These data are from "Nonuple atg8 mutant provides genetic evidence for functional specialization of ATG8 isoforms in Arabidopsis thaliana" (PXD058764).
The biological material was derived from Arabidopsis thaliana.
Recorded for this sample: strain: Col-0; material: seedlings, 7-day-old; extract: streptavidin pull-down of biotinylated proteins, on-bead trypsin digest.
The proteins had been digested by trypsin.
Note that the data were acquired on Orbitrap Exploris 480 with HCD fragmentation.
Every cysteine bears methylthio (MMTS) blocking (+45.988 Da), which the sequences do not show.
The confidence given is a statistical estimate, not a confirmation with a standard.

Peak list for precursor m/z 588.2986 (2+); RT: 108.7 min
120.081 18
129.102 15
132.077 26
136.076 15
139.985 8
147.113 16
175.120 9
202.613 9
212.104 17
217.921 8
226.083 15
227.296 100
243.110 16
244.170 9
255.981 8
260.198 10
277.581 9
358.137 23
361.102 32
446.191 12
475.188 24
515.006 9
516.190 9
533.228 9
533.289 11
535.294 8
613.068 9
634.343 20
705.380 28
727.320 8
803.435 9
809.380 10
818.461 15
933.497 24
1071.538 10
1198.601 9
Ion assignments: y1-18 at 129.102 | y1 at 147.113 | b2-17 at 226.083 | b2 at 243.110 | y2 at 260.198 | b3 at 358.137 | y5 at 533.289 | y6 at 634.343 | y7 at 705.380 | y8 at 818.461 | y9 at 933.497
Possible peptides: {"NQDLATSDAIK": "possible", "NQDIATSDAIK": "possible"}
Neutral mass: 1174.583 Da